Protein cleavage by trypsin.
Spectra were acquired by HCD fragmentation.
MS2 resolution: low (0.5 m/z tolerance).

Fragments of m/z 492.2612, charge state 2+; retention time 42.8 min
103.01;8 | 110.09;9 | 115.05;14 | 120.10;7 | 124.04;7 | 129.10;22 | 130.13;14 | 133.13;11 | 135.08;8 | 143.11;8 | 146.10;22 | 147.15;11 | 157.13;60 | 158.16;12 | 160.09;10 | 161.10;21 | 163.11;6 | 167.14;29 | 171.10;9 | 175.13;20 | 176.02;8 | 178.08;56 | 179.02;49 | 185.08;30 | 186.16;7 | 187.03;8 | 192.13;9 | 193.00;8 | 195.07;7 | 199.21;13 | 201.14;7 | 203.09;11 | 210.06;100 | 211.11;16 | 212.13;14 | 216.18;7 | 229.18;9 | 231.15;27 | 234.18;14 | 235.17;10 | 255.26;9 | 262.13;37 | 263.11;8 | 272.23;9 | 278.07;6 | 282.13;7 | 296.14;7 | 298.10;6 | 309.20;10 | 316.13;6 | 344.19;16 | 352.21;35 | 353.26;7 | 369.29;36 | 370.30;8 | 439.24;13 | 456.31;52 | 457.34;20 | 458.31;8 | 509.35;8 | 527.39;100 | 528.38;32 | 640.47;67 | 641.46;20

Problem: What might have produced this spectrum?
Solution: {"DDILASPPR": "99%"}

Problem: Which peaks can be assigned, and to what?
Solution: {"y(5)": 527.39, "y(6)": 640.47, "y(1)-H2O": 157.13, "y(4)": 456.31, "y(3)": 369.29, "b(2)": 231.15, "y(6) M+1": 641.46, "y(1)": 175.13, "b(3)": 344.19, "b(4)-H2O or y(4)-NH3": 439.24, "a(2)": 203.09, "y(2)-NH3 or y(5)-H2O²⁺": 255.26, "y(2)": 272.23, "y(5)-H2O": 509.35, "y(3) M+1": 370.30, "a(3)": 316.13}

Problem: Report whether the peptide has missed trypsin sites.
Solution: None.

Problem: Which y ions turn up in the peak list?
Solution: y1, y2, y3, y4, y5 and y6.

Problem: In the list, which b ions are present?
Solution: b2 and b3.

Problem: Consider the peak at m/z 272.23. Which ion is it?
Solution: That's y(2) at m/z 272.23, in other words the last 2 residues (PR), charge 1+.